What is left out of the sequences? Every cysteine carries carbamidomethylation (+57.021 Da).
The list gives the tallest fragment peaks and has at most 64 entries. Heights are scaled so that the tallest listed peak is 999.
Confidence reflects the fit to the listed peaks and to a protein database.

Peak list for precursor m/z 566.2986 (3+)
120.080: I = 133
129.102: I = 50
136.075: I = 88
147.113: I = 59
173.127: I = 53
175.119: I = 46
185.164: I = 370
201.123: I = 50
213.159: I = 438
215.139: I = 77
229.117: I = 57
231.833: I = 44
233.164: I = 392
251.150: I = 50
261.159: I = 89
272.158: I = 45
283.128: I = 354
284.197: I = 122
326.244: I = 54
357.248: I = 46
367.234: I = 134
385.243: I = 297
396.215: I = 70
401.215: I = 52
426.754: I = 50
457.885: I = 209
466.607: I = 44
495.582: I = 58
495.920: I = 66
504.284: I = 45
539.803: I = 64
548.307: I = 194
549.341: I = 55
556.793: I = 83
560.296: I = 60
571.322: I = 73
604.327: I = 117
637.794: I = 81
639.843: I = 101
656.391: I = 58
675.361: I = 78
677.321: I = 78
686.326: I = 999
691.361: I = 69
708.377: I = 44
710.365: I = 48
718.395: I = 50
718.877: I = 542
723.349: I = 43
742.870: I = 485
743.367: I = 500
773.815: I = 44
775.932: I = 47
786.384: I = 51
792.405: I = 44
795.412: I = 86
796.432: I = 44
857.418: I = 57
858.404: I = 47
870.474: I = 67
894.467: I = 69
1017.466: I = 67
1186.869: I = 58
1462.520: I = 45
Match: IVLPGSLCAGYPQGHK
P(correct): 99%
Other possibilities: n/a
Modified residues: only the fixed ones; Stretches of unproven order: G5-L7, G10-H15
Fragment annotation:
129.102 → y1-18
136.075 → immonium Y
147.113 → y1
185.164 → a2
213.159 → b2
326.244 → b3
367.234 → internal VLPG
457.885 → y13^3
495.582 → y14^3
495.920 → y14^3 iso1
549.341 → b6-18
560.296 → p-18^3
637.794 → y12^2
677.321 → y13-18^2
686.326 → y13^2
742.870 → y14^2
743.367 → y14^2 iso1
786.384 → y7
792.405 → y15^2
857.418 → y8
1017.466 → y9

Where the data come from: The sample: run type: standard. Frag. method: HCD. No biological sample was used; the peptides were synthesised.